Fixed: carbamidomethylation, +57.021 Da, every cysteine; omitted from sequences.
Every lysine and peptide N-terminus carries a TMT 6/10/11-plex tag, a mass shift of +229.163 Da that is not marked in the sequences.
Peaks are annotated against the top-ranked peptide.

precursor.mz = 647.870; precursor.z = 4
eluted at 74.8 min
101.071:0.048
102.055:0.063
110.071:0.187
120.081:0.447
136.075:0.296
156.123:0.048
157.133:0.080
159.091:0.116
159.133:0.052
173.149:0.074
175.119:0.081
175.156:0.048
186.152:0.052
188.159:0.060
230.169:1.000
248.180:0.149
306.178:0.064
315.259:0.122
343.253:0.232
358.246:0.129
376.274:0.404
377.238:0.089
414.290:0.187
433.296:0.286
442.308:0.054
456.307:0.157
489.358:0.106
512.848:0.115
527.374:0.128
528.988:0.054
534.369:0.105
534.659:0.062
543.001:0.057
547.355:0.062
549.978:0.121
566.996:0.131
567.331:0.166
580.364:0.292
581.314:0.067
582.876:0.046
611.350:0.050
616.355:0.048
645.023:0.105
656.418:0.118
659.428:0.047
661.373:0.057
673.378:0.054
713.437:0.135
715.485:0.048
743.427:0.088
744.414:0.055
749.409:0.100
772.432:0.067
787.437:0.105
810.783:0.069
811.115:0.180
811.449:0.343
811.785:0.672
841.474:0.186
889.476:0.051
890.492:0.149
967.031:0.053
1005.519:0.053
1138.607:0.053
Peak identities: 376.274 = y1, 433.296 = y2, 580.364 = y3, 743.427 = y4, 890.492 = y5, 1005.519 = y6, 581.314 = y7(2+), 549.978 = y9(3+), 967.031 = y12(2+), 645.023 = y12(3+), 749.409 = y15(3+), 343.253 = b1, 414.290 = b2, 527.374 = b3, 656.418 = b4, 713.437 = b5, 566.996 = b11(3+), 841.474 = b11-NH3(2+), 315.259 = a1, 102.055 = immonium E, 120.081 = immonium F, 136.075 = immonium Y, 230.169 = intact tag, 567.331 = b11(3+) M+1
Peptide candidates:
#1 LALEGVEKERDFYFGK (confidence 99%)
Chemical formula: C112[13C]12H193N24[15N]3O32
Share of listed intensity explained: 55%
Species: Mus musculus
Residues whose order the peaks leave open: V6-E7, K8-E9

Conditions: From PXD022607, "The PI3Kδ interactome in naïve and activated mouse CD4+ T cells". Source organism: Mus musculus. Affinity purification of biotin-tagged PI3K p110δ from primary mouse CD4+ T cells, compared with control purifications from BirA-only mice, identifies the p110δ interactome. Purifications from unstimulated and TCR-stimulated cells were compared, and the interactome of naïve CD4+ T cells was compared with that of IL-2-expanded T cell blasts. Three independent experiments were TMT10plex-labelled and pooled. The sample: material: CD4+ T cell blasts; extract: streptavidin affinity purification; mixed: p110δ-AviTag vs control pull-down, unstimulated vs TCR-stimulated. Enzymatic digestion was performed using trypsin. Which instrument and fragmentation? Q Exactive Plus and HCD.